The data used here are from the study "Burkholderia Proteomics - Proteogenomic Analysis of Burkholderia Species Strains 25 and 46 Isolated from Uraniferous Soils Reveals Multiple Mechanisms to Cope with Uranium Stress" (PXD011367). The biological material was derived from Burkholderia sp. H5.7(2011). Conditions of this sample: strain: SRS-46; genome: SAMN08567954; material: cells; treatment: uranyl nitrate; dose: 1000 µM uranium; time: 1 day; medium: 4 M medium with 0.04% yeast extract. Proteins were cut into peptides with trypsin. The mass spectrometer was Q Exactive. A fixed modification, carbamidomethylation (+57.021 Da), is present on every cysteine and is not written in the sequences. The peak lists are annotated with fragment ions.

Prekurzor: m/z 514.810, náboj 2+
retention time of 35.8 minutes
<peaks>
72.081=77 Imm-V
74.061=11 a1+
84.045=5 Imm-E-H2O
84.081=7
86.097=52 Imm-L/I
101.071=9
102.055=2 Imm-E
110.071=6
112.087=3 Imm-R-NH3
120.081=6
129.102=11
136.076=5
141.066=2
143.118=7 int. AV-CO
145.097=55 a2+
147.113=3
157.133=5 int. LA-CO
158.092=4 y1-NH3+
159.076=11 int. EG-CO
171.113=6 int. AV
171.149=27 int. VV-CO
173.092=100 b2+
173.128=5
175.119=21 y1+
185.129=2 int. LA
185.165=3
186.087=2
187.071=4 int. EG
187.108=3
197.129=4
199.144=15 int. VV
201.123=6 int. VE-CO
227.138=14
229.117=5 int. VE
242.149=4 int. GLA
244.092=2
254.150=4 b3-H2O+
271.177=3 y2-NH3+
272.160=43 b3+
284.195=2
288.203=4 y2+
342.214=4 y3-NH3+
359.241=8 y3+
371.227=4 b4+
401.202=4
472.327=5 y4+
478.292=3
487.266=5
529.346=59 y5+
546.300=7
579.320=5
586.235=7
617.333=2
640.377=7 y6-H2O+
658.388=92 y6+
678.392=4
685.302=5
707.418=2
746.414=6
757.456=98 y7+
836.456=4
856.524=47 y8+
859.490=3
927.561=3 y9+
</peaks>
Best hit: TAVVEGLALR (99%)
Modifications: none
Elemental formula: C45H81N13O14
Cleavages seen: 9 of 9
Precursor neutral mass: 1027.605 Da
Order not fixed by the main ion series: none